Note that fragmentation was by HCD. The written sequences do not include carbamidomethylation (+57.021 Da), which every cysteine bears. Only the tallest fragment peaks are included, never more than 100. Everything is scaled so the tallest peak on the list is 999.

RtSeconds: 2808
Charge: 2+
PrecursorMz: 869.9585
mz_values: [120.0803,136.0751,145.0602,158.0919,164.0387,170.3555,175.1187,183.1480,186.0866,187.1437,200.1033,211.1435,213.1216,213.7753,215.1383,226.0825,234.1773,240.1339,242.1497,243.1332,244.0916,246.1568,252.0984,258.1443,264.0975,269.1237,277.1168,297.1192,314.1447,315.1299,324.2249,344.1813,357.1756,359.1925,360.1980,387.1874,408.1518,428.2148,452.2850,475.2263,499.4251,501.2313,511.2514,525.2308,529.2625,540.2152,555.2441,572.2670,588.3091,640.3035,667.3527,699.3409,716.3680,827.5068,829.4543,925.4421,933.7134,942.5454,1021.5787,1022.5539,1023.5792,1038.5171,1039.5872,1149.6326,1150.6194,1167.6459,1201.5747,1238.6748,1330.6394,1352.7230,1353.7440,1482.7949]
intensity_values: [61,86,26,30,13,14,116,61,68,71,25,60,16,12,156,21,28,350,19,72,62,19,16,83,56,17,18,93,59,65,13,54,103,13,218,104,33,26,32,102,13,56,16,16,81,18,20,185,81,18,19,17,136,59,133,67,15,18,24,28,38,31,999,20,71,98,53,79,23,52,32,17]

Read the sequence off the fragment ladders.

Precursor neutral mass is 1737.902 Da (m/z 869.9585, charge state 2+).

In the y series, reading runs from the C-terminus and begins at water plus a proton (19.018):
y1 175.1187: +156.1009 = R
y2 246.1568: +71.0381 = A
y3 360.1980: +114.0412 = N
y4 475.2263: +115.0283 = D
y5 588.3091: +113.0828 = L/I
y6 716.3680: +128.0589 = Q
y7 829.4543: +113.0863 = L/I
y9 1039.5872: +210.1329 = perhaps L/I + P (order unknown)
y10 1167.6459: +128.0587 = Q
y11 1238.6748: +71.0289 = A
y12 1352.7230: +114.0482 = N
From: last y ion; to: whole peptide (MH+); difference: 386.19 = an unread stretch

Series: b; read from: N-terminus; start: a proton (1.007):
b? 145.0602: +144.0529 = perhaps G + S (order unknown)
b? 258.1443: +113.0841 = L/I
b? 387.1874: +129.0431 = E
b? 501.2313: +114.0439 = N
b? 572.2670: +71.0357 = A

Reading, N- to C-terminus: [gap 144.0529]LENAQ[gap 210.1329]LQLDNAR (unresolved stretches are given as masses). Leu and Ile weigh the same, so both are written L.

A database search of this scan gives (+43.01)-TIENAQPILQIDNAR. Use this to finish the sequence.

(+43.01)-T accounts for the 144.0529 gap (calc. 144.053).
PI accounts for the 210.1329 gap (calc. 210.137).
Whole peptide: calculated 1737.901 Da, measured 1737.902.

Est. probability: 99%
Ion assignments: 145.06 = b1, 158.09 = y1-17, 175.12 = y1, 183.15 = int(PI-28), 186.09 = int(NA), 200.10 = int(AQ), 211.14 = int(PI), 215.14 = int(IE-28), 226.08 = int(EN-18), 240.13 = b2-18, 242.15 = int(LQ), 243.13 = int(IE), 244.09 = int(EN), 246.16 = y2, 258.14 = b2, 297.12 = int(ENA-18), 314.14 = int(NAQ), 315.13 = int(ENA), 324.22 = int(PIL), 357.18 = int(IEN), 359.19 = a3, 360.20 = y3, 387.19 = b3, 428.21 = int(IENA), 452.29 = int(QPIL), 475.23 = y4, 501.23 = b4, 555.24 = b5-17, 572.27 = b5, 588.31 = y5, 699.34 = y6-17, 716.37 = y6, 829.45 = y7, 1021.58 = y9-18, 1022.55 = y9-17, 1039.59 = y9, 1149.63 = y10-18, 1150.62 = y10-17, 1167.65 = y10, 1238.67 = y11, 1352.72 = y12